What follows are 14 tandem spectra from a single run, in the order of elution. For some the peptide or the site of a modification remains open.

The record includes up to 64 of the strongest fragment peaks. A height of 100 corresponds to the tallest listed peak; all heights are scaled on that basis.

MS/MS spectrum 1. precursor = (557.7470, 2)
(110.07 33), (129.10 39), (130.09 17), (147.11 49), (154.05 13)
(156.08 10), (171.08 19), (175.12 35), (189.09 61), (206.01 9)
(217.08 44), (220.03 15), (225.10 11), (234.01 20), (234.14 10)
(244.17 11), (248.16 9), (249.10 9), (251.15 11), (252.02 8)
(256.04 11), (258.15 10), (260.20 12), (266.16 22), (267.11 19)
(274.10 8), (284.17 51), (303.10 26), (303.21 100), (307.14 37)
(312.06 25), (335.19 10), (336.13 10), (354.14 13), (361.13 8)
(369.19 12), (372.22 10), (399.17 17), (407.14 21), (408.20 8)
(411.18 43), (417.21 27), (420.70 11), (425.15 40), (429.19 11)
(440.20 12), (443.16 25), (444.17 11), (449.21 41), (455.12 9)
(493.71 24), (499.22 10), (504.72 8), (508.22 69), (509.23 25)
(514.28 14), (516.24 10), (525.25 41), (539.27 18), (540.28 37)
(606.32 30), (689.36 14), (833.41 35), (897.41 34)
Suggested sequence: SEGSM(+15.99)STDKR with an M+1 precursor
Estimated confidence: secure, 99%
PTMs: oxidation on M5
Calculated mass: 1112.4768 Da
Bond coverage: 6 of 9
Taxon: Homo sapiens
Ion assignments:
- y(1), 175.12
- y(2), 303.21
- y(5), 606.32
- y(7)(2+), 420.70
- y(8), 897.41
- y(8)(2+), 449.21
- b(2), 217.08
- b(3), 274.10
- b(4), 361.13
- y(6)-64, 689.36
- y(8)-64, 833.41
- y(8)-64(2+), 417.21
- y(8)-18(2+), 440.20
- y(9)-18(2+), 504.72
- b(5)-64, 444.17
- a(2), 189.09
- parent-64(2+), 525.25

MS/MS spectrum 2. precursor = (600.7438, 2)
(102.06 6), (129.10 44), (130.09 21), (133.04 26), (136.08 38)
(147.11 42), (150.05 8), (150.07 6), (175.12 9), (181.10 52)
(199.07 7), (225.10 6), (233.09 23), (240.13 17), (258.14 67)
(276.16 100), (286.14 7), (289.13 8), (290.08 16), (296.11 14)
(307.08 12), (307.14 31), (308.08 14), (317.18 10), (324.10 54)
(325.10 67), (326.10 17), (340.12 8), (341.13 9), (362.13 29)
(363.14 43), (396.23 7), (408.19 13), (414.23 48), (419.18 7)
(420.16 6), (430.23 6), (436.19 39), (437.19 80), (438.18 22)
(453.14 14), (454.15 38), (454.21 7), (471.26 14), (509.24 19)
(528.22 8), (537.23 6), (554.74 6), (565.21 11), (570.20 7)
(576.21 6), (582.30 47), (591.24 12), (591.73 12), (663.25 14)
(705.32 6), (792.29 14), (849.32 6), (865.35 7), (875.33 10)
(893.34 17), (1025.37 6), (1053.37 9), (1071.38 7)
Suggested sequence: SGC(+57.02)SRDETC(+57.02)K with an M+1 precursor
Estimated confidence: secure, 99%
PTMs: carbamidomethylation on C3 and carbamidomethylation on C9
Calculated mass: 1198.4707 Da
Bond coverage: 5 of 9
Taxon: Homo sapiens
Ion assignments:
- y(1), 147.11
- y(2), 307.14
- y(3), 408.19
- y(4), 537.23
- y(8)(2+), 528.22
- b(6), 663.25
- b(7), 792.29
- b(8), 893.34
- b(9), 1053.37
- y(1)-18, 129.10
- y(1)-17, 130.09
- y(2)-18, 289.13
- b(8)-18, 875.33
- a(8), 865.35
- a(9), 1025.37
- parent-18(2+), 591.24
- parent-17(2+), 591.73
- E immonium, 102.06
- C(cam) immonium, 133.04

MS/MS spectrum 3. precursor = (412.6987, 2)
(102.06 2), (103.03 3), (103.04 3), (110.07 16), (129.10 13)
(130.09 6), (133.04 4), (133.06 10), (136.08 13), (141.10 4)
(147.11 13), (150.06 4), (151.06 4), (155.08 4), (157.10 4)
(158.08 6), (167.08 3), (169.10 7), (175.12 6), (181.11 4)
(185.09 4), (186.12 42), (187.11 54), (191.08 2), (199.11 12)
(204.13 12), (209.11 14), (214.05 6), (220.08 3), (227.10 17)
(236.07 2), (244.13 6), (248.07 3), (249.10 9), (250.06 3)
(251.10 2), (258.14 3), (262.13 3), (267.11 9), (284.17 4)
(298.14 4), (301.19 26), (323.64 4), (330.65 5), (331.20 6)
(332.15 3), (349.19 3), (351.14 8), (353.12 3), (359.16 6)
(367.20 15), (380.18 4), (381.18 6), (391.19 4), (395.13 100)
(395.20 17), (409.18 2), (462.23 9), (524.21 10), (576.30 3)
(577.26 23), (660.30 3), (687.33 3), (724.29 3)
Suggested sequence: HAAEN(+0.98)PGK
Estimated confidence: secure, 98%
PTMs: deamidation on N5
Calculated mass: 823.3824 Da
Bond coverage: 6 of 7
Ion assignments:
- y(1), 147.11
- y(2), 204.13
- y(3), 301.19
- y(7), 687.33
- b(2), 209.11
- b(4), 409.18
- b(5), 524.21
- y(1)-18, 129.10
- y(1)-17, 130.09
- y(2)-18, 186.12
- y(2)-17, 187.11
- b(3)-18, 262.13
- a(2), 181.11
- E immonium, 102.06
- H immonium, 110.07

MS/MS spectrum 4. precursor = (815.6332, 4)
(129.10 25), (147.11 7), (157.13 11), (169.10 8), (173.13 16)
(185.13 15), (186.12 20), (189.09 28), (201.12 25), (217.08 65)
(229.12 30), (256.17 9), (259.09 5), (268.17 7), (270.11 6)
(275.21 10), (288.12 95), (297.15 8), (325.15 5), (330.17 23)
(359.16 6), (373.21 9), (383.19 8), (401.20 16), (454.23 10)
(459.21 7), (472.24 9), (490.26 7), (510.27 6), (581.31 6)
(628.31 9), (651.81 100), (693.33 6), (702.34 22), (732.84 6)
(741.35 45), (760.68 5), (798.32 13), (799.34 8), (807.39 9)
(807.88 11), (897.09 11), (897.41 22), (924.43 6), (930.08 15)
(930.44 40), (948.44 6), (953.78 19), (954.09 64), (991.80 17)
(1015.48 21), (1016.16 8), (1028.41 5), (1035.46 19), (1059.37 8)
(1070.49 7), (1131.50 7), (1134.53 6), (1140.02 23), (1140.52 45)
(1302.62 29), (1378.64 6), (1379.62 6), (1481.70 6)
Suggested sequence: SEALAVD(-18.01)GAGKPGAEEAQDPEGKGEQEHSQQK
Estimated confidence: outside chance, 30%
Alternatives: anything else (favoured, 70%)
Ion assignments:
- y(1), 147.11
- y(4), 490.26
- y(9), 1070.49
- y(11)(2+), 628.31
- y(13), 1481.70
- y(13)(2+), 741.35
- y(21)(2+), 1140.02
- y(28)(3+), 953.78
- b(2), 217.08
- b(3), 288.12
- b(4), 401.20
- b(5), 472.24
- y(1)-18, 129.10
- y(21)-17(2+), 1131.50
- b(3)-18, 270.11
- b(4)-18, 383.19
- b(5)-18, 454.23
- a(2), 189.09
- a(4), 373.21
- internal ALA, 256.17
- internal AVD(-18.01)G, 325.15

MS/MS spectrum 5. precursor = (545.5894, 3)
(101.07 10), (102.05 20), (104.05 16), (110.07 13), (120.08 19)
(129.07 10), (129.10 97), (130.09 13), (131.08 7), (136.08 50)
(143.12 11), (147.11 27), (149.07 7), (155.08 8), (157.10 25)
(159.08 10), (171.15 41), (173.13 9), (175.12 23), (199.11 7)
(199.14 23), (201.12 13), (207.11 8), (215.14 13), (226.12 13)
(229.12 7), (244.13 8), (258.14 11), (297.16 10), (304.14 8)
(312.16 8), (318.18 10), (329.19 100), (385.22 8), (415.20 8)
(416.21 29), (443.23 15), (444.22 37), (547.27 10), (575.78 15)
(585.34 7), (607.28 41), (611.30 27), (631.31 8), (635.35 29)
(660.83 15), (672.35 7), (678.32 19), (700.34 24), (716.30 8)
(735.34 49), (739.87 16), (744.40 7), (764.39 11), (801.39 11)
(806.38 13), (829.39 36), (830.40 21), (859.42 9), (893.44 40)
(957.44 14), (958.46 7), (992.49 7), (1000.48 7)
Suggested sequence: IFRD(-18.01)GEEAGAYDGPR
Estimated confidence: favoured, 65%
Alternatives: IFRDGE(-18.01)EAGAYDGPR (outside chance, 15%); anything else (outside chance, 20%)
These differ only in where the modification sits.
Ion assignments for the leading candidate:
- y(1), 175.12
- y(3), 329.19
- y(4), 444.22
- y(5), 607.28
- y(5)(2+), 304.14
- y(6), 678.32
- y(7), 735.34
- y(8), 806.38
- b(6), 700.34
- b(7), 829.39
- b(7)(2+), 415.20
- b(9), 957.44
- y(3)-17, 312.16
- a(6), 672.35
- a(7), 801.39
- E immonium, 102.05
- F immonium, 120.08
- Y immonium, 136.08

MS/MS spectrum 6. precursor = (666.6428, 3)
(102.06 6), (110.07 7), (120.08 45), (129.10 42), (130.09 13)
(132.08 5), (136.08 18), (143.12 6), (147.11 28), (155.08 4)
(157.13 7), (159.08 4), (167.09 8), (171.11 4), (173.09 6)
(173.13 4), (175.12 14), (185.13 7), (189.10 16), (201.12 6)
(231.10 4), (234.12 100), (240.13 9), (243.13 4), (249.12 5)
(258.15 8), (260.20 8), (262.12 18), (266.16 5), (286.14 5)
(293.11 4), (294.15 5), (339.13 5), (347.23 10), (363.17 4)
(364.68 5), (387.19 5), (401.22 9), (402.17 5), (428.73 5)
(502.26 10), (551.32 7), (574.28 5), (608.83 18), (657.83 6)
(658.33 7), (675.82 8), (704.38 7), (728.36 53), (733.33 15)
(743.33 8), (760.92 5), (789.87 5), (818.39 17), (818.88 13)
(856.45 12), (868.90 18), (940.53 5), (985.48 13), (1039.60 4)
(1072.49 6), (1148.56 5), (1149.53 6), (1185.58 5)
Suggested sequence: (+57.02)-GFTGIDSDYEKPETPER
Estimated confidence: favoured, 65%
Alternatives: anything else (outside chance, 35%)
Ion assignments:
- y(1), 175.12
- y(3), 401.22
- y(4), 502.26
- y(6), 728.36
- y(6)(2+), 364.68
- y(7), 856.45
- y(7)(2+), 428.73
- y(9), 1148.56
- y(11)(2+), 675.82
- y(12)(2+), 733.33
- y(13)(2+), 789.87
- y(15)(2+), 868.90
- b(2), 262.12
- b(3), 363.17
- b(4)-18, 402.17
- a(2), 234.12
- internal GI-28, 143.12
- internal TG, 159.08
- internal GI, 171.11
- internal ET, 231.10
- internal EK-18, 240.13
- internal FT, 249.12
- internal EK, 258.15
- internal GID, 286.14
- internal YE, 293.11
- E immonium, 102.06
- F immonium, 120.08
- Y immonium, 136.08

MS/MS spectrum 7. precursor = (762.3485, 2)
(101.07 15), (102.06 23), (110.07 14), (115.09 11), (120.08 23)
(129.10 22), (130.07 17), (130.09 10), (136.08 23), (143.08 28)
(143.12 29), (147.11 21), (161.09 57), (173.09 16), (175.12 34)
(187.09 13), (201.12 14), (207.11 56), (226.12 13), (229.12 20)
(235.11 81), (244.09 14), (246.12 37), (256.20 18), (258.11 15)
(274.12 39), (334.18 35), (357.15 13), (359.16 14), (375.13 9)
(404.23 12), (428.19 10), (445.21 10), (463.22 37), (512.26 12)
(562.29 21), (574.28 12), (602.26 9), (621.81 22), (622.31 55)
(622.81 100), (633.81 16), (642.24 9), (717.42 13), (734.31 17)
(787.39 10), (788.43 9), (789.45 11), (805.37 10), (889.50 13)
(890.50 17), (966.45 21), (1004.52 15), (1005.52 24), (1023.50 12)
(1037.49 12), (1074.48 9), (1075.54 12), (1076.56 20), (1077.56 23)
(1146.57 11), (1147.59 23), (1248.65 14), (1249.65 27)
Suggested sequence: SFVEVNEEGTEAAAA
Estimated confidence: probable, 90%
PTMs: none
Calculated mass: 1522.6787 Da
Bond coverage: 6 of 14
Ion assignments:
- y(2), 161.09
- b(2), 235.11
- b(3), 334.18
- b(4), 463.22
- b(5), 562.29
- b(7), 805.37
- y(2)-18, 143.08
- b(4)-18, 445.21
- b(10)-18, 1074.48
- a(2), 207.11
- internal GTEA, 359.16
- E immonium, 102.06
- F immonium, 120.08

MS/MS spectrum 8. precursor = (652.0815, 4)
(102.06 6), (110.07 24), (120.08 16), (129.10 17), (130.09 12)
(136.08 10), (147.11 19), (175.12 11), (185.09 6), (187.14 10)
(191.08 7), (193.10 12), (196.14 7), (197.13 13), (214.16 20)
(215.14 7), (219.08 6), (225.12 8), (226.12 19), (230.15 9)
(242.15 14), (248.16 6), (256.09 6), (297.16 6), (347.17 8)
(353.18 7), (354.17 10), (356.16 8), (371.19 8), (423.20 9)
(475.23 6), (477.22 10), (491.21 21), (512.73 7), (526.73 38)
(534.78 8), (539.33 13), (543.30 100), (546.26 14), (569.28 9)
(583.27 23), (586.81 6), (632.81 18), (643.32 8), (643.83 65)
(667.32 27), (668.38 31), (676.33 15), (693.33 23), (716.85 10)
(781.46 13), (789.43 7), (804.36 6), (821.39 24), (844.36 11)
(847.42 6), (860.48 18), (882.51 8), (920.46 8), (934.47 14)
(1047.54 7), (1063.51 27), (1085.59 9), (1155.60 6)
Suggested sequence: FNSHESAAHAIVSVN(+0.98)GTTIEGHVVK
Estimated confidence: probable, 95%
PTMs: deamidation on N15
Calculated mass: 2604.2932 Da
Bond coverage: 12 of 24
Taxon: Homo sapiens
Ion assignments:
- y(1), 147.11
- y(5), 539.33
- y(6), 668.38
- y(7), 781.46
- y(8), 882.51
- y(11), 1155.60
- b(8), 844.36
- b(9)(2+), 491.21
- b(10)(2+), 526.73
- b(11)(2+), 583.27
- b(12)(2+), 632.81
- b(13)(2+), 676.33
- y(1)-18, 129.10
- y(1)-17, 130.09
- b(13)-18(2+), 667.32
- b(14)-18(2+), 716.85
- internal EGHV, 423.20
- E immonium, 102.06
- H immonium, 110.07
- F immonium, 120.08

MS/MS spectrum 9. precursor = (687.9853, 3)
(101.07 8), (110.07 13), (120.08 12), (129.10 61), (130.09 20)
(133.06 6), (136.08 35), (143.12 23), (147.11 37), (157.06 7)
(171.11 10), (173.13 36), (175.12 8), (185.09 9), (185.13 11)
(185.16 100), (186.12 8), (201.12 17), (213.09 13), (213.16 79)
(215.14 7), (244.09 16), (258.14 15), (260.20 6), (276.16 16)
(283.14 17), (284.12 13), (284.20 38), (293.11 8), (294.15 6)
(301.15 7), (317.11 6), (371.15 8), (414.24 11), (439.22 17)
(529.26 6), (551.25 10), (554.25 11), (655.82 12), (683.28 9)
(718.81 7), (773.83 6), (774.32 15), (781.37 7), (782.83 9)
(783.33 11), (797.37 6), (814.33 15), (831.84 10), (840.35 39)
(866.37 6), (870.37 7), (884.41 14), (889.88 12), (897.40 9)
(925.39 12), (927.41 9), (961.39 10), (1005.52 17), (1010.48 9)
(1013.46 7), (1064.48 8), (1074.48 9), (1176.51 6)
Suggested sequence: VLAVN(+0.98)QENEHLMEDYEK
Estimated confidence: probable, 85%
Alternatives: VLAVNQ(+0.98)ENEHLMEDYEK (outside chance, 10%)
These differ only in where the modification sits.
PTMs: deamidation on N5
Calculated mass: 2060.9361 Da
Bond coverage: 13 of 16
Taxon: Homo sapiens
Ion assignments for the leading candidate:
- y(1), 147.11
- y(2), 276.16
- y(3), 439.22
- y(4), 554.25
- y(5), 683.28
- y(6), 814.33
- y(7), 927.41
- y(8), 1064.48
- y(11)(2+), 718.81
- y(12)(2+), 782.83
- y(13)(2+), 840.35
- y(14)(2+), 889.88
- y(15)(2+), 925.39
- b(2), 213.16
- b(3), 284.20
- y(1)-18, 129.10
- y(1)-17, 130.09
- y(2)-18, 258.14
- y(12)-18(2+), 773.83
- y(12)-17(2+), 774.32
- y(13)-17(2+), 831.84
- a(2), 185.16
- internal AV-28, 143.12
- internal AV, 171.11
- internal LA, 185.13
- internal N(+0.98)Q, 244.09
- internal YE, 293.11
- Q immonium, 101.07
- H immonium, 110.07
- Y immonium, 136.08
- y(12)(2+) M+1, 783.33

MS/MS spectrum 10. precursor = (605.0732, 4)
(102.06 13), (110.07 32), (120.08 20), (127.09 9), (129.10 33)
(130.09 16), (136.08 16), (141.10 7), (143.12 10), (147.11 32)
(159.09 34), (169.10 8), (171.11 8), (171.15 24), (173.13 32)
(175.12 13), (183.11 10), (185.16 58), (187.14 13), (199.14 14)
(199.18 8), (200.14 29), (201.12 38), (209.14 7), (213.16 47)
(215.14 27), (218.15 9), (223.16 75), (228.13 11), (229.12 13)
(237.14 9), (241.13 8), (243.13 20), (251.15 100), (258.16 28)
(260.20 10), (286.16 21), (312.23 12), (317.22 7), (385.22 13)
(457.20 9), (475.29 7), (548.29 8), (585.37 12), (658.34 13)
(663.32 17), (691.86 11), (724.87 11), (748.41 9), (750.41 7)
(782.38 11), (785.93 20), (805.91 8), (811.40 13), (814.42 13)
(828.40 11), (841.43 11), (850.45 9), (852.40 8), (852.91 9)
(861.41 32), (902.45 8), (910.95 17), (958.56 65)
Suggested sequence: IVVVWVGTN(+0.98)NHGHTAEQVTGGIK
Estimated confidence: favoured, 65%
Alternatives: IVVVWVGTNN(+0.98)HGHTAEQVTGGIK (outside chance, 10%); IVVVWVGTNNHGHTAEQ(+0.98)VTGGIK (outside chance, 10%); anything else (outside chance, 15%)
These differ only in where the modification sits.
Taxon: Homo sapiens
Ion assignments for the leading candidate:
- y(1), 147.11
- y(2), 260.20
- y(3), 317.22
- y(5), 475.29
- y(14)(2+), 724.87
- y(15)(2+), 782.38
- y(17)(2+), 861.41
- y(18)(2+), 910.95
- b(2), 213.16
- b(3), 312.23
- y(1)-18, 129.10
- y(1)-17, 130.09
- y(17)-18(2+), 852.40
- a(2), 185.16
- internal GGI, 228.13
- internal VVW, 385.22
- E immonium, 102.06
- H immonium, 110.07
- W immonium, 159.09

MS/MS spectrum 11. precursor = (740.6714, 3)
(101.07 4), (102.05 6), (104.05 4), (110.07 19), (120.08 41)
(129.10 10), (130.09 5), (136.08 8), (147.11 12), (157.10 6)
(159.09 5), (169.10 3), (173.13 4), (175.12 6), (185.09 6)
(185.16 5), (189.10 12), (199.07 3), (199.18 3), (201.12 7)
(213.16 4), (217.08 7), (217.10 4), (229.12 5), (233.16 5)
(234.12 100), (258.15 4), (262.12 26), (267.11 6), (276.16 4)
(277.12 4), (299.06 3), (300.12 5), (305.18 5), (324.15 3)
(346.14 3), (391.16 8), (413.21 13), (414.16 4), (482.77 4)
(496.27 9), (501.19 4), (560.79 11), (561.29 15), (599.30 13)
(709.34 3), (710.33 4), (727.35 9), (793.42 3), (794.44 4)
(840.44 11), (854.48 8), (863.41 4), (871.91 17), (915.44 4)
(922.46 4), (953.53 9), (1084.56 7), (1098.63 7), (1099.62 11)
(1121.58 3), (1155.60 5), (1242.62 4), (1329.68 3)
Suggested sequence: (+57.02)-GFESPSDNSSAMLLQWHEK
Estimated confidence: favoured, 70%
Alternatives: anything else (outside chance, 30%)
Ion assignments:
- y(1), 147.11
- y(2), 276.16
- y(3), 413.21
- y(4), 599.30
- y(5), 727.35
- y(6), 840.44
- y(7), 953.53
- y(8), 1084.56
- y(9), 1155.60
- y(10), 1242.62
- y(11), 1329.68
- y(15)(2+), 871.91
- y(16)(2+), 915.44
- b(2), 262.12
- b(3), 391.16
- y(1)-18, 129.10
- y(1)-17, 130.09
- y(2)-18, 258.15
- y(5)-18, 709.34
- y(5)-17, 710.33
- y(15)-17(2+), 863.41
- a(2), 234.12
- internal SP-28, 157.10
- internal SP, 185.09
- internal HE, 267.11
- internal FE, 277.12
- internal PSD, 300.12
- internal WH, 324.15
- internal PSDN, 414.16
- internal PSDNS, 501.19
- Q immonium, 101.07
- E immonium, 102.05
- M immonium, 104.05
- H immonium, 110.07
- F immonium, 120.08
- W immonium, 159.09

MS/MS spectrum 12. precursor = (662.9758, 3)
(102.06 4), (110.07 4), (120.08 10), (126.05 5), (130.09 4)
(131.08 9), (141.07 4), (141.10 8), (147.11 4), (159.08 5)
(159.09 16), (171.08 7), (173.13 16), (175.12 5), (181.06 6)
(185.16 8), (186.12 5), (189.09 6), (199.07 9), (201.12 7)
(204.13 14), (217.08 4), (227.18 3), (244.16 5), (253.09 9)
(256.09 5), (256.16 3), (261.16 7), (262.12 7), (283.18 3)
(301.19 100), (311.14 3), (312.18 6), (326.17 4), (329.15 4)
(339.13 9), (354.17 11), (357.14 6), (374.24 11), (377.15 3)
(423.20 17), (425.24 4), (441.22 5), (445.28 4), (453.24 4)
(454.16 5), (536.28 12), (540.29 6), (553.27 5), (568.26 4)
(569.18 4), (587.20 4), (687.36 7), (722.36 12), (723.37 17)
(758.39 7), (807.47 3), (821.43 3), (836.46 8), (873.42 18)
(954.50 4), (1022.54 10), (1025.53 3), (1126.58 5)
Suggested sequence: ESGTDDFNVWIGLHDPK(+57.02)
Estimated confidence: outside chance, 25%
Alternatives: ESGTDDFNVWIGLH(+57.02)DPK (outside chance, 10%); anything else (favoured, 65%)
These differ only in where the modification sits.
Ion assignments for the leading candidate:
- y(1), 204.13
- y(2), 301.19
- y(4), 553.27
- y(6), 723.37
- y(7), 836.46
- y(8), 1022.54
- b(2), 217.08
- y(1)-18, 186.12
- y(2)-18, 283.18
- b(2)-18, 199.07
- b(3)-18, 256.09
- b(4)-18, 357.14
- b(6)-18, 587.20
- a(1), 102.06
- a(2), 189.09
- internal GT-28, 131.08
- internal GT-18, 141.07
- internal GT, 159.08
- internal HD, 253.09
- internal FN, 262.12
- internal DFN, 377.15
- internal GLHD, 423.20
- H immonium, 110.07
- F immonium, 120.08
- W immonium, 159.09

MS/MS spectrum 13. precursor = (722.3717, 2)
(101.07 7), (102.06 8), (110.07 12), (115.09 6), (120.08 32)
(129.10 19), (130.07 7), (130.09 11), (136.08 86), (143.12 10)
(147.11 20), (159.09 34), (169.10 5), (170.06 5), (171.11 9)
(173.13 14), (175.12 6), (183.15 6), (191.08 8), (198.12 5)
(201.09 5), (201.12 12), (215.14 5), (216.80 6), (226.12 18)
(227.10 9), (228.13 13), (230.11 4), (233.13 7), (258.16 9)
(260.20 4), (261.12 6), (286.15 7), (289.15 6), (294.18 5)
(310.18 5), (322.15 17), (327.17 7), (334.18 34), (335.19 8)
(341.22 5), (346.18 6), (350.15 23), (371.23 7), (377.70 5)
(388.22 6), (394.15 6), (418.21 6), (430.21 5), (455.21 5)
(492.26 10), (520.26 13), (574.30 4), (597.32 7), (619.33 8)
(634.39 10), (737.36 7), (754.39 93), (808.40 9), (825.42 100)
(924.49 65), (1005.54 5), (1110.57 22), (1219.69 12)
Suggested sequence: GLYWVAPLNTD(-18.01)GR
Estimated confidence: favoured, 70%
Alternatives: GLYWVAPLNT(-18.01)DGR (outside chance, 20%)
These differ only in where the modification sits.
Taxon: Homo sapiens
Ion assignments for the leading candidate:
- y(1), 175.12
- y(4), 430.21
- y(7), 754.39
- y(7)(2+), 377.70
- y(8), 825.42
- y(9), 924.49
- y(10), 1110.57
- b(2), 171.11
- b(3), 334.18
- b(4), 520.26
- b(5), 619.33
- y(7)-17, 737.36
- y(8)-17, 808.40
- a(2), 143.12
- a(4), 492.26
- internal AP, 169.10
- internal LN, 228.13
- internal WV-28, 258.16
- internal WV, 286.15
- internal YW-28, 322.15
- internal YW, 350.15
- Y immonium, 136.08
- W immonium, 159.09

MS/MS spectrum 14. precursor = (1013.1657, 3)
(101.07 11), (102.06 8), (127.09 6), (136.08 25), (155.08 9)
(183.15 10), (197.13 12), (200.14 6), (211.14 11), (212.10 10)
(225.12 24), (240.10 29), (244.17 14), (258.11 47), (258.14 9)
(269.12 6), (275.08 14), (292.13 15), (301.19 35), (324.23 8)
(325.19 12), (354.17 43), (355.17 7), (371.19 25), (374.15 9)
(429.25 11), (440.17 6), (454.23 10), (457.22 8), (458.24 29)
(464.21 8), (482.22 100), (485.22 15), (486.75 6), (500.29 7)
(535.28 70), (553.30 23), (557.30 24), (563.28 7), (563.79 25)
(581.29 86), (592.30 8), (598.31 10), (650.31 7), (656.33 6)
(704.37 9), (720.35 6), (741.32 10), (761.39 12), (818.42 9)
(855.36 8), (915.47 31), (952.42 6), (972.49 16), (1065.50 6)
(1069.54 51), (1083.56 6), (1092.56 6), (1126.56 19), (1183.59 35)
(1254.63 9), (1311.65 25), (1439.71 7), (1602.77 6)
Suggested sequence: ELE(-18.01)QVC(+57.02)NPIISGLYQGAGGPGPGGFGAQGPK
Estimated confidence: uncertain, 45%
Alternatives: E(-18.01)LEQVC(+57.02)NPIISGLYQGAGGPGPGGFGAQGPK (uncertain, 40%); anything else (outside chance, 15%)
These differ only in where the modification sits.
Taxon: Homo sapiens
Ion assignments for the leading candidate:
- y(2), 244.17
- y(3), 301.19
- y(4), 429.25
- y(6), 557.30
- y(7), 704.37
- y(8), 761.39
- y(9), 818.42
- y(10), 915.47
- y(10)(2+), 458.24
- y(11), 972.49
- y(11)(2+), 486.75
- y(12), 1069.54
- y(12)(2+), 535.28
- y(13), 1126.56
- y(13)(2+), 563.79
- y(14), 1183.59
- y(14)(2+), 592.30
- y(15), 1254.63
- y(16), 1311.65
- y(16)(2+), 656.33
- y(17), 1439.71
- y(17)(2+), 720.35
- y(18), 1602.77
- b(3), 354.17
- b(4), 482.22
- b(5), 581.29
- b(6), 741.32
- b(8), 952.42
- b(9), 1065.50
- y(24)-17(2+), 1083.56
- b(2)-18, 225.12
- b(4)-18, 464.21
- b(5)-18, 563.28
- a(1), 102.06
- a(4), 454.23
- a(5), 553.30
- internal GP-28, 127.09
- internal GP, 155.08
- internal PI-28, 183.15
- internal PI, 211.14
- internal NP, 212.10
- internal E(-18.01)Q, 240.10
- internal ISG, 258.14
- internal GGPG, 269.12
- internal C(+57.02)N, 275.08
- internal YQ, 292.13
- internal PII, 324.23
- internal NPI, 325.19
- internal VC(+57.02)N, 374.15
- internal C(+57.02)NPI, 485.22
- Q immonium, 101.07
- Y immonium, 136.08

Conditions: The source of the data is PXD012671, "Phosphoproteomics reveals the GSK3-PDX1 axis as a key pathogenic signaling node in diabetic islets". Organisms in this study: Homo sapiens and Mus musculus. Conditions of this sample: material: pancreatic islets. Digestion protease: trypsin. Fragment spectra were generated by HCD and measured on Q Exactive.